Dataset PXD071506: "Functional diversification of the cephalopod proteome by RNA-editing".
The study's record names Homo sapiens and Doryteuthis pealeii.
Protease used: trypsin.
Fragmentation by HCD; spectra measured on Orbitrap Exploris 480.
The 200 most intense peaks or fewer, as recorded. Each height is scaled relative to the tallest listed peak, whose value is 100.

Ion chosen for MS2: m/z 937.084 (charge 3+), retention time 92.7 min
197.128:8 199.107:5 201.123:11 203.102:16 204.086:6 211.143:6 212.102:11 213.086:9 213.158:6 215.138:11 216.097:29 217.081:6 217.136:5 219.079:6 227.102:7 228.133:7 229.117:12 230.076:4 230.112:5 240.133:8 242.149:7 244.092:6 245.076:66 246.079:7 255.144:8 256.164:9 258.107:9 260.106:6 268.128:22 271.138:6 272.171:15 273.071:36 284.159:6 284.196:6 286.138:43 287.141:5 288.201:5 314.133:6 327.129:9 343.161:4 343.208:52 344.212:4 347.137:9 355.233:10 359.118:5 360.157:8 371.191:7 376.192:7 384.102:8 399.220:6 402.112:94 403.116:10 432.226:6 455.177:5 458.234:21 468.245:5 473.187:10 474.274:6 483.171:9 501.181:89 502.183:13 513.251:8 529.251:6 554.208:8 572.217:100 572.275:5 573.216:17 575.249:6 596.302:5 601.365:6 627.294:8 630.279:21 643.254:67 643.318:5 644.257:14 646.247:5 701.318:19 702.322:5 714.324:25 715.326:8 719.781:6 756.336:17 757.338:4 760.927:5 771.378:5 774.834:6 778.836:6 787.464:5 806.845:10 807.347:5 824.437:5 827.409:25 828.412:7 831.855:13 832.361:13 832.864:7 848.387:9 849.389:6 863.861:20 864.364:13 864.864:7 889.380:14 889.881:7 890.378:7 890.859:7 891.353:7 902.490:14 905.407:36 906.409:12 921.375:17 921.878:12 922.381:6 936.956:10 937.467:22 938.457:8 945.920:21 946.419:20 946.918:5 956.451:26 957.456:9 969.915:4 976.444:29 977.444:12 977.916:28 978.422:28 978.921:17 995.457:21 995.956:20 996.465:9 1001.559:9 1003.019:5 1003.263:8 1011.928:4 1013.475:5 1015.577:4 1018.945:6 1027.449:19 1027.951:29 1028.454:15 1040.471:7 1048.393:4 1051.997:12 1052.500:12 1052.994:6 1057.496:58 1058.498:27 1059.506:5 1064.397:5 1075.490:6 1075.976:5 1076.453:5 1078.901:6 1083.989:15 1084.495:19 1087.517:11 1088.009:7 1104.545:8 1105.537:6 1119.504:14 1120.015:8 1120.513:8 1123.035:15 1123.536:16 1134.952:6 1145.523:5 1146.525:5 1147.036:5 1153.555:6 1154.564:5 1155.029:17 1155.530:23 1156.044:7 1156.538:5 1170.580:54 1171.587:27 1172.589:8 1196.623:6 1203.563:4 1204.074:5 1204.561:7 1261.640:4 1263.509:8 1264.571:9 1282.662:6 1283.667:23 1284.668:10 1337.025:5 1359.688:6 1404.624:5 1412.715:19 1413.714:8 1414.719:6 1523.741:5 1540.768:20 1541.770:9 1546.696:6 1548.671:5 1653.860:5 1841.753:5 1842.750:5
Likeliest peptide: (+42.01)-DDEVAALVIDNGSGM(+15.99)C(+57.02)KAGFAGDDAPR (99%)
PTMs: acetylation on the N-terminus, oxidation on M15 and carbamidomethylation on C16
Monoisotopic mass: 2808.2331 Da
Bond coverage: 20 of 26
From protein: Beta actin (A4D0I0)
Protein positions: 2-28
Precursor neutral mass: 2808.230 Da
Stretches of unproven order: D1-D2, G12-M15, G22-D23, P26-R27
Annotation: y2 = 272.171, y3 = 343.208, y4 = 458.234, y6 = 630.279, y7 = 701.318, y8 = 848.387, y9 = 905.407, y10 = 976.444, y11 = 1104.545, y12 = 1264.571, y16^2 = 806.845, y17^2 = 863.861, y18 = 1841.753, y18^2 = 921.375, y19^2 = 977.916, y20^2 = 1027.449, y21^2 = 1083.989, y22^2 = 1119.504, y23^2 = 1155.029, y24^2 = 1204.561, b2 = 273.071, b3 = 402.112, b4 = 501.181, b5 = 572.217, b6 = 643.254, b7 = 756.336, y2-NH3 = 255.144, y11-NH3 = 1087.517, y14-CH4SO = 1404.624, y16-CH4SO = 1548.671, y18-CH4SO^2 = 889.380, y19-CH4SO^2 = 945.920, y20-CH4SO^2 = 995.457, y20-NH3^2 = 1018.945, y21-CH4SO^2 = 1051.997, y21-NH3^2 = 1075.490, y23-CH4SO^2 = 1123.035, b3-H2O = 384.102, b4-H2O = 483.171, b5-H2O = 554.208, a2 = 245.076, a4 = 473.187, internal EV-CO = 201.123, internal LV = 213.158, internal EV = 229.117, internal DN = 230.076, internal VAA = 242.149, internal AGD = 244.092, internal AAL = 256.164, internal ALV = 284.196, internal IDN = 343.161, internal VAAL = 355.233, internal AGDD = 359.118, internal EVAA = 371.191, a2 isotope = 246.079, y3 isotope = 344.212, b3 isotope = 403.116, b4 isotope = 502.183, b5 isotope = 573.216, b6 isotope = 644.257, y7 isotope = 702.322, b7 isotope = 757.338, y16^2 isotope = 807.347, y8 isotope = 849.389, y17^2 isotope = 864.364, y17^2 2nd isotope = 864.864, y18-CH4SO^2 isotope = 889.881, y18-CH4SO^2 2nd isotope = 890.378, y9 isotope = 906.409, y18^2 isotope = 921.878, y18^2 2nd isotope = 922.381, y19-CH4SO^2 isotope = 946.419, y19-CH4SO^2 2nd isotope = 946.918, y10 isotope = 977.444, y19^2 isotope = 978.422, y19^2 2nd isotope = 978.921, y20-CH4SO^2 isotope = 995.956, y20-CH4SO^2 2nd isotope = 996.465, y20^2 isotope = 1027.951, y20^2 2nd isotope = 1028.454, y21-CH4SO^2 isotope = 1052.500, y21-CH4SO^2 2nd isotope = 1052.994, y21^2 isotope = 1084.495, y22^2 isotope = 1120.015, y22^2 2nd isotope = 1120.513, y23-CH4SO^2 isotope = 1123.536, y23^2 isotope = 1155.530, y18 isotope = 1842.750